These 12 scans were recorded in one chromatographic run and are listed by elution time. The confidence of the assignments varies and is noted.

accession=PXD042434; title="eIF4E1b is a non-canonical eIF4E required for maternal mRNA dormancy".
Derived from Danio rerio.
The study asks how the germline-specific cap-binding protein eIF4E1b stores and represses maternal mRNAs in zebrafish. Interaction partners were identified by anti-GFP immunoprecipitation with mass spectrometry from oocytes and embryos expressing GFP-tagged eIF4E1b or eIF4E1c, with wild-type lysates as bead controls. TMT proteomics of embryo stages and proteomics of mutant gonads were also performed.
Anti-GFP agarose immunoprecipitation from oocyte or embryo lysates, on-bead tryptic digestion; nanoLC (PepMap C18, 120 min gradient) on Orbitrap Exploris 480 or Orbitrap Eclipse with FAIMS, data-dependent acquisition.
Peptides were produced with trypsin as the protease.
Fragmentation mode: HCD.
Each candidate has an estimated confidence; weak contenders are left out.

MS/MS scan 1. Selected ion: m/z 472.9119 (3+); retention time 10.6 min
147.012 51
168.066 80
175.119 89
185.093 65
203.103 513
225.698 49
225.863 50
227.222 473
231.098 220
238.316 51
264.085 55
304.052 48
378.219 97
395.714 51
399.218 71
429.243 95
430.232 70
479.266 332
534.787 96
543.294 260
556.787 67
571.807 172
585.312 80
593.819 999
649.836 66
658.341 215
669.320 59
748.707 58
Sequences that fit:
* TETQTTAQRPQR [95%]
Precursor error: +1.5 ppm | Bond coverage: 6 of 11 | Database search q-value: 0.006
Ions assigned: {"y1": 175.119, "a2": 203.103, "b2": 231.098, "y6^2": 378.219, "y8^2": 479.266, "y9-NH3^2": 534.787, "y9^2": 543.294, "y10-NH3^2": 585.312, "y10^2": 593.819, "y11^2": 658.341}

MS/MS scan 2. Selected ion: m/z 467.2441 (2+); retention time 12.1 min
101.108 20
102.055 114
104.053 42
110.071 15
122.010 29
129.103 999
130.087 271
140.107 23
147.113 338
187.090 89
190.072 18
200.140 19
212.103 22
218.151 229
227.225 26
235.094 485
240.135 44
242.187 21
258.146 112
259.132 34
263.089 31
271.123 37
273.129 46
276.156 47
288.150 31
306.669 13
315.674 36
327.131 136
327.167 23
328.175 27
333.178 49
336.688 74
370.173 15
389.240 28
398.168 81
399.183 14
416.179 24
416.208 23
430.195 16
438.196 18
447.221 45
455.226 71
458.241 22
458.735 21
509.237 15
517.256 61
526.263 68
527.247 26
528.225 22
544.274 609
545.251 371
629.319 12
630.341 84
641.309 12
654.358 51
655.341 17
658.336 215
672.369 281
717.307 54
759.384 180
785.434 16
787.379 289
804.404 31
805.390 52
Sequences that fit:
* MRQELEK [85%]
Precursor error: -1.4 ppm | Bond coverage: 5 of 6 | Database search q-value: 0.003
Ions assigned: {"immonium K": 101.108, "immonium E": 102.055, "immonium M": 104.053, "y1-H2O": 129.103, "y1-NH3": 130.087, "y1": 147.113, "y2-H2O": 258.146, "y2-NH3": 259.132, "b2-NH3": 271.123, "b4^2": 273.129, "y2": 276.156, "b2": 288.150, "y3": 389.240, "b3-NH3": 399.183, "b3": 416.208, "p-H2O^2": 458.241, "p-NH3^2": 458.735, "a4": 517.256, "b4-NH3": 528.225, "b4": 545.251, "y5-NH3": 629.319, "a5": 630.341, "b5-NH3": 641.309, "b5": 658.336, "a6": 759.384, "b6": 787.379}

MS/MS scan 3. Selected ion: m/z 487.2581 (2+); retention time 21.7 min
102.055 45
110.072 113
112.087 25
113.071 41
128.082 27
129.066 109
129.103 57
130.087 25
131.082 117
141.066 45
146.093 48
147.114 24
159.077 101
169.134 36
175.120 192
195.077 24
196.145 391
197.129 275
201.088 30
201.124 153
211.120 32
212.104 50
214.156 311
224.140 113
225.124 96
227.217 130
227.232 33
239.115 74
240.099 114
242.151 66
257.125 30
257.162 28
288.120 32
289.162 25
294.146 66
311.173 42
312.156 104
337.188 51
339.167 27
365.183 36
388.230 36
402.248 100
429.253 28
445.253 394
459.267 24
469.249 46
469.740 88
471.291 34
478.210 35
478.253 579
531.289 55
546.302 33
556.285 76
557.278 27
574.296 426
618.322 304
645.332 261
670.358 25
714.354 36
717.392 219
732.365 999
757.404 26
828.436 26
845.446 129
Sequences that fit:
* QLSAEGNVR [99%]
Precursor error: +2.9 ppm | Bond coverage: 7 of 8 | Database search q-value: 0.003
Ions assigned: {"immonium E": 102.055, "immonium R-NH3": 112.087, "internal-SA-CO": 131.082, "internal-SA-H2O": 141.066, "internal-SA": 159.077, "y1": 175.120, "internal-AE": 201.088, "internal-LS": 201.124, "a2": 214.156, "b2-H2O": 224.140, "b2-NH3": 225.124, "b2": 242.151, "y2-NH3": 257.162, "internal-SAE": 288.120, "b3-H2O": 311.173, "b3-NH3": 312.156, "y3": 388.230, "y4": 445.253, "p-H2O^2": 478.253, "y5-H2O": 556.285, "y5": 574.296, "y6": 645.332, "y7-H2O": 714.354, "y7": 732.365, "y8": 845.446}

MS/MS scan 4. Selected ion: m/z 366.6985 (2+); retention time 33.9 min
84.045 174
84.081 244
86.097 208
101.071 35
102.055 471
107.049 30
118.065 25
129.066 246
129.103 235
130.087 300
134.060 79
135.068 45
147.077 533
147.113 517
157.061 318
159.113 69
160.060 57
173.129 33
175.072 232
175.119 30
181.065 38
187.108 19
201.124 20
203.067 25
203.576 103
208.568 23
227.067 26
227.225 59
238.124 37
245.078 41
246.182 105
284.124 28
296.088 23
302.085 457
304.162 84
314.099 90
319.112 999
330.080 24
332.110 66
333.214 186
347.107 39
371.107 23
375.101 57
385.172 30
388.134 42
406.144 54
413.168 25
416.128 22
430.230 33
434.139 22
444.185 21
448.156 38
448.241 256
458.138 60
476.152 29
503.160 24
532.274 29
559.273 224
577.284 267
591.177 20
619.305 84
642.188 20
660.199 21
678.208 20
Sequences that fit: unassigned

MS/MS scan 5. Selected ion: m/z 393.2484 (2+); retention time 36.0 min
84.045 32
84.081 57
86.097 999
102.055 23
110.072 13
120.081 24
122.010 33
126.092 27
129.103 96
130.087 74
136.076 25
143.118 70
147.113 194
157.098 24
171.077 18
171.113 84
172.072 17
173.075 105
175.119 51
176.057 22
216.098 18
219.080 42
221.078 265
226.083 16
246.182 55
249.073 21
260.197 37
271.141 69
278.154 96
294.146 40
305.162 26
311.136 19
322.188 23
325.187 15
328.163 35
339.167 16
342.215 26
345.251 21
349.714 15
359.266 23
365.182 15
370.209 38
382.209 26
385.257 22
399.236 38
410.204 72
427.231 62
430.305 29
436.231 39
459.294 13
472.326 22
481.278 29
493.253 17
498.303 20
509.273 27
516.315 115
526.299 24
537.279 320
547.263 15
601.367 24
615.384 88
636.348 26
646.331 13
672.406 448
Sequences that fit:
* IGVGNVVK [98%]
Precursor error: +2.0 ppm | Bond coverage: 7 of 7 | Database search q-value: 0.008
Ions assigned: {"immonium K-NH3": 84.081, "immonium L/I": 86.097, "y1-H2O": 129.103, "y1-NH3": 130.087, "a2": 143.118, "y1": 147.113, "internal-GV": 157.098, "b2": 171.113, "internal-GN": 172.072, "y2": 246.182, "internal-VGN": 271.141, "internal-GVGN": 328.163, "y3": 345.251, "internal-VGNV": 370.209, "y4": 459.294, "y5": 516.315, "y6": 615.384, "y7": 672.406}

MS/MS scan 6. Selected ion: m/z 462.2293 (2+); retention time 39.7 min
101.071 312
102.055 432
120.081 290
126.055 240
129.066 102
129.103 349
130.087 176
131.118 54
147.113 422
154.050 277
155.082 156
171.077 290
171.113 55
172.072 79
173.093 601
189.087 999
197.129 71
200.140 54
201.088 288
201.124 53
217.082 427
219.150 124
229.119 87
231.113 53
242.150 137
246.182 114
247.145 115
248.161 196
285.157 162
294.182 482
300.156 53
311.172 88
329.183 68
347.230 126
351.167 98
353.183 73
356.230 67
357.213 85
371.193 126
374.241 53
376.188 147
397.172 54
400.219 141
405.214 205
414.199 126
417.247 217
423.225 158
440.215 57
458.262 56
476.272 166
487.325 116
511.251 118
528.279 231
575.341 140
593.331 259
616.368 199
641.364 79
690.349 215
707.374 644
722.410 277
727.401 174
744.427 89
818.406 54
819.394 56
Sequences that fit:
* SENGLEFK [90%]
Precursor error: +4.8 ppm | Bond coverage: 5 of 7 | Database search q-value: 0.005
Ions assigned: {"immonium E": 102.055, "immonium F": 120.081, "y1-H2O": 129.103, "y1-NH3": 130.087, "y1": 147.113, "a2": 189.087, "b2": 217.082, "internal-NGL": 285.157, "y2": 294.182, "internal-GLE": 300.156, "y3-H2O": 405.214, "internal-ENGL": 414.199, "y3": 423.225, "y5": 593.331, "y6-NH3": 690.349, "y6": 707.374, "y7-H2O": 818.406, "y7-NH3": 819.394}
Likely interfering peptide: KAEAQLQELQVK, 3+, precursor 462.27. Ions: b2 200.140, y2 246.182, b3 329.183, y3 374.241, b4 400.219, y4 487.325, b5 528.279, y5 616.368, b6 641.364, y6 744.427

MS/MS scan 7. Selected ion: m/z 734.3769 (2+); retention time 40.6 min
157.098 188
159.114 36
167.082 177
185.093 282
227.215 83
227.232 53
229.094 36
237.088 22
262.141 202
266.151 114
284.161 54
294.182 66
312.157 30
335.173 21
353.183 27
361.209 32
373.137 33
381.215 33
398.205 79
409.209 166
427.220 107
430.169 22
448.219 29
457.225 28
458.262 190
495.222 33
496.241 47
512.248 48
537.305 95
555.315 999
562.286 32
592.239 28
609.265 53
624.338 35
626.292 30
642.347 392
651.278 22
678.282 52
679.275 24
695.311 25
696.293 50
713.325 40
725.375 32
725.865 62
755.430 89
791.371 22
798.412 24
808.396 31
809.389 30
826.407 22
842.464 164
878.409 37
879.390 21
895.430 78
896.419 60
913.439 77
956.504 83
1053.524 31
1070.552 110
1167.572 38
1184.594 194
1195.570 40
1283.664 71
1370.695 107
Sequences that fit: unassigned

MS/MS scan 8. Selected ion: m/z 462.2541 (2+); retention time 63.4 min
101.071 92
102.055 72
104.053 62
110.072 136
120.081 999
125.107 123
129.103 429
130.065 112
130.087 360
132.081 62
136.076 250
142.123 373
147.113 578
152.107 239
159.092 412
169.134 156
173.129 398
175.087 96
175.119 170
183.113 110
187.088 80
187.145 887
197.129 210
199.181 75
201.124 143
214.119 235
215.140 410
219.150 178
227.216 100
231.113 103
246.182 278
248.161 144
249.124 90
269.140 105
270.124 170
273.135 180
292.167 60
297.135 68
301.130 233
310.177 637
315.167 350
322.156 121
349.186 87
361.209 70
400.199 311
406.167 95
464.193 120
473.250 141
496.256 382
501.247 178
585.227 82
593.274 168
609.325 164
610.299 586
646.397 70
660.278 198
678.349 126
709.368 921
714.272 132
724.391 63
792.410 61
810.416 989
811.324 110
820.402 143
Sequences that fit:
* LTVNWYK [98%]
Precursor error: +2.6 ppm | Bond coverage: 6 of 6 | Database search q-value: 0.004
Ions assigned: {"y1-H2O": 129.103, "y1-NH3": 130.087, "immonium Y": 136.076, "y1": 147.113, "immonium W": 159.092, "internal-TV-CO": 173.129, "internal-TV-H2O": 183.113, "a2": 187.145, "b2-H2O": 197.129, "internal-TV": 201.124, "internal-VN": 214.119, "b2": 215.140, "internal-NW-CO": 273.135, "y2-H2O": 292.167, "internal-NW": 301.130, "y2": 310.177, "internal-TVN": 315.167, "internal-VNW": 400.199, "internal-NWY": 464.193, "y3": 496.256, "internal-TVNW": 501.247, "y4-NH3": 593.274, "y4": 610.299, "y5": 709.368, "y6-H2O": 792.410, "y6": 810.416}

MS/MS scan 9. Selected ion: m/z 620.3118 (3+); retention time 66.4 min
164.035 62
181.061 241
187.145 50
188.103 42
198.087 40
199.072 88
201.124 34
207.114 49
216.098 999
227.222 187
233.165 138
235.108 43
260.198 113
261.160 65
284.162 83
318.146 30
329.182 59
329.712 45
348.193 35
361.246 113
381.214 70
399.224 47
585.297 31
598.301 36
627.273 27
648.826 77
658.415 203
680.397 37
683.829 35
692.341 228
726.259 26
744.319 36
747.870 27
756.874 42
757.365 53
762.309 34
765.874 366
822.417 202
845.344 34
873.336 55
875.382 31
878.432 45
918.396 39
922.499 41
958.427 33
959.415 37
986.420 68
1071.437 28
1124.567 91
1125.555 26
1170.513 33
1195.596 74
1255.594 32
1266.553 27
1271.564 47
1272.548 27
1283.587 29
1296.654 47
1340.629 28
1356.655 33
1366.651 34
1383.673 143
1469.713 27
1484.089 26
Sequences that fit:
* QSIFSTSTTNTTRSTAR [85%]
Precursor error: -2.4 ppm | Bond coverage: 5 of 16 | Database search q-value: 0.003
Ions assigned: {"a2": 188.103, "b2-H2O": 198.087, "b2-NH3": 199.072, "internal-SI": 201.124, "internal-FS-CO": 207.114, "b2": 216.098, "internal-IF-CO": 233.165, "internal-FS": 235.108, "internal-IF": 261.160, "b3": 329.182, "internal-SIF": 348.193, "y11^2": 598.301, "y12^2": 648.826, "y13-NH3^2": 683.829, "y13^2": 692.341, "y14-NH3^2": 757.365, "y14^2": 765.874, "y15^2": 822.417, "y11": 1195.596, "y12": 1296.654, "y13-NH3": 1366.651, "y13": 1383.673}

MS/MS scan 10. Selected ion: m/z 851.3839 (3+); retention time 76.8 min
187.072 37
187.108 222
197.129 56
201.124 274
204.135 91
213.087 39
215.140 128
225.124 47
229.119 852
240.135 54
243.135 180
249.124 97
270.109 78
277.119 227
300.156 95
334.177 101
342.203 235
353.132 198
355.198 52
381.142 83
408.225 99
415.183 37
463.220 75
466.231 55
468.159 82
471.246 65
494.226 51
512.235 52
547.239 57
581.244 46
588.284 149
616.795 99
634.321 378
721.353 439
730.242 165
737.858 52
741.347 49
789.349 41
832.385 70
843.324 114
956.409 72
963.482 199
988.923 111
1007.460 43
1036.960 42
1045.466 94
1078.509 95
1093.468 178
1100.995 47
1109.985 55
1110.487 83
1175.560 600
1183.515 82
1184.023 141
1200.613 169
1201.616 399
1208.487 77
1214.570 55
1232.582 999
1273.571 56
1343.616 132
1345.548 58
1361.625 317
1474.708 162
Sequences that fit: no peptide assigned

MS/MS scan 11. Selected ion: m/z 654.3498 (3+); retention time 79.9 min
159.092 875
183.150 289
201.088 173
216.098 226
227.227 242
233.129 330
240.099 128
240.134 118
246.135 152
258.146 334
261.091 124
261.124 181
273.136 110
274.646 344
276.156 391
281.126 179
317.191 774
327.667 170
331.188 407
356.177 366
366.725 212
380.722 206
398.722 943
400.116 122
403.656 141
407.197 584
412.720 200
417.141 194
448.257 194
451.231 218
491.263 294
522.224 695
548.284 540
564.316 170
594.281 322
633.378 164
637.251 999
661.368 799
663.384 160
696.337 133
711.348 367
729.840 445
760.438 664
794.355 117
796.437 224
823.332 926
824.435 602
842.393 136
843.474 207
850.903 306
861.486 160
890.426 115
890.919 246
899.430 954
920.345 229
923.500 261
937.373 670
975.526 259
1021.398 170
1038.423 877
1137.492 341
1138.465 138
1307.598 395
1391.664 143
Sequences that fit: no confident match
Seems to contain ions of: YPIEHGIITNWDDMEK, 3+, precursor 654.31. Ions: b2 261.124, y2 276.156, y3 407.197, y4 522.224, y5 637.251, y6 823.332, b8 923.500, y7 937.373, y8 1038.423

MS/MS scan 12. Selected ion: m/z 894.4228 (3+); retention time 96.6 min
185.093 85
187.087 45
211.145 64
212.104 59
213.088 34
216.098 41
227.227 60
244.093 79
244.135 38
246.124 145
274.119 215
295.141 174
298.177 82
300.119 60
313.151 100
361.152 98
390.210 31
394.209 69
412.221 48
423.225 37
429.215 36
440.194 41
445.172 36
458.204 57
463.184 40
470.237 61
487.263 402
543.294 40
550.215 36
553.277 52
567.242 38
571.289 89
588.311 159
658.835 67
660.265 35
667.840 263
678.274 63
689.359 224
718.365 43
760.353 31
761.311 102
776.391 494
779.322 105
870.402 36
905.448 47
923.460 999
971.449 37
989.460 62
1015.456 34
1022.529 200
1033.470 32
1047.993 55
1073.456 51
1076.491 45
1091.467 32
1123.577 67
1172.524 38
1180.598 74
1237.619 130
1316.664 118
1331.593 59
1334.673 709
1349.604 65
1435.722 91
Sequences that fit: no confident match
Seems to contain ions of: SWSPLPDSYSQTPGGTVFSTTPGGTR, 3+, precursor 895.09. Ions: b2 274.119, b3 361.152, y4 390.210, b4 458.204, y5 487.263, b5 571.289, y6 588.311, y7 689.359, y8 776.391, b8 870.402, y9 923.460, y10 1022.529, b9 1033.470, y11 1123.577, y12 1180.598, y13 1237.619, y14 1334.673, b12 1349.604, y15 1435.722